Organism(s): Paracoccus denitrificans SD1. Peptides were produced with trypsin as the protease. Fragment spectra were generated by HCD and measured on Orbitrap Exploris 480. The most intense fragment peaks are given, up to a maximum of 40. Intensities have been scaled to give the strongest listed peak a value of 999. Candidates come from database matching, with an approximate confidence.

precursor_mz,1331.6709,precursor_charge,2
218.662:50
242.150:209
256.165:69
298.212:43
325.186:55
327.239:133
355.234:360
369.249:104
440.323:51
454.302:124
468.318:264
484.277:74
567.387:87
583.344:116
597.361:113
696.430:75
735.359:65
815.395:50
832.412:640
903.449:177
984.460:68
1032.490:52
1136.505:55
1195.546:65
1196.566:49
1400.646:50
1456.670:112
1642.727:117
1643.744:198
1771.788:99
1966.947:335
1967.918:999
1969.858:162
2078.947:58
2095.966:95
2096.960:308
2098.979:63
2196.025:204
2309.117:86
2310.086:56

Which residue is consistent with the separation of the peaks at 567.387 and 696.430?
Observed 129.043, residue mass 129.043, matched to glutamate (E).

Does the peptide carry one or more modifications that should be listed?
None.

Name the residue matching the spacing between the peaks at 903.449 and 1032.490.
The observed gap, 129.041, agrees with the residue mass of glutamate (E), 129.043.

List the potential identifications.
VAAIIVEPVQGEGGFYEAPPGFMQR
Estimated confidence: almost certain
Also possible: none close

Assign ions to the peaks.
832.412: y7+
355.234: b4+
468.318: b5+
242.150: b3+
1643.744: y15+ isotope
903.449: y8+
327.239: a4+
1642.727: y15+
1456.670: y13+
369.249: int AAII
2095.966: y19+
567.387: b6+
696.430: b7+
256.165: int AAI
735.359: y6+
1195.546: y10+
2078.947: y19-NH3+
325.186: int PVQ
1032.490: y9+
440.323: a5+
815.395: y7-NH3+
298.212: int AII

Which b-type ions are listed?
b3, b4, b5, b6 and b7.

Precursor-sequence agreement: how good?
Theoretical m/z = 1331.6703, thus error = +0.4 ppm.